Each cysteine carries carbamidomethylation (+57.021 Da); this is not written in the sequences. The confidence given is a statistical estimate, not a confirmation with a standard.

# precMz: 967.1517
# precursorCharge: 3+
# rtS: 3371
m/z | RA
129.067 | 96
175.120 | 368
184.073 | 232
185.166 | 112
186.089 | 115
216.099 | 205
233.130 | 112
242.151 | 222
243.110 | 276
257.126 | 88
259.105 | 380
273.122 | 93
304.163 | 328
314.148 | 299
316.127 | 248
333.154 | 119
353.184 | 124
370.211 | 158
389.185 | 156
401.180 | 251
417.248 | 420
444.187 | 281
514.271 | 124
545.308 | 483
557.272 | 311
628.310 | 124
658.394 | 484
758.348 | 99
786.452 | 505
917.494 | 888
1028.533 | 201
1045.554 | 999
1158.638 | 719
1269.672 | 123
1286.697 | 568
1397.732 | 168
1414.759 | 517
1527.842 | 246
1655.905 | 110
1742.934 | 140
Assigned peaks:
175.120	y1 +R
304.163	y2 +E
417.248	y3 +L
545.308	y4 +Q
658.394	y5 +L
786.452	y6 +Q
917.494	y7 +M
1045.554	y8 +Q
1158.638	y9 +L
1286.697	y10 +Q
1414.759	y11 +Q
1527.842	y12 +L
1655.905	y13 +Q
1742.934	y14 +S
259.105	b3 +(+43.01)-SAG
316.127	b4 +G
444.187	b5 +Q
557.272	b6 +L
758.348	b8 +NS
1028.533	y8-NH3
514.271	y8-H2O(2+)
1269.672	y10-NH3
1397.732	y11-NH3
184.073	b2-H2O
129.067	internal-AG
186.089	internal-GQ
216.099	internal-SQ
242.151	internal-QL
243.110	internal-GGQ
257.126	internal-QQ
314.148	internal-AGGQ
370.211	internal-QLQ
Proposed peptide: (+43.01)-SAGGQLNSSGPSASQLQQLQMQLQLER 85%; alternatively anything else 15%
Elemental formula: C118H199N39O44S; Calculated mass: 2898.4254 Da; Mass error: +2.7 ppm; Bond coverage: 19 of 26; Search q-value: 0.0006; Precursor neutral mass: 2898.433 Da; Order not fixed by the main ion series: S1-G3, N7-S8, S9-A13

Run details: Digestion: trypsin. Instrument: Orbitrap Exploris 480; fragmentation: HCD.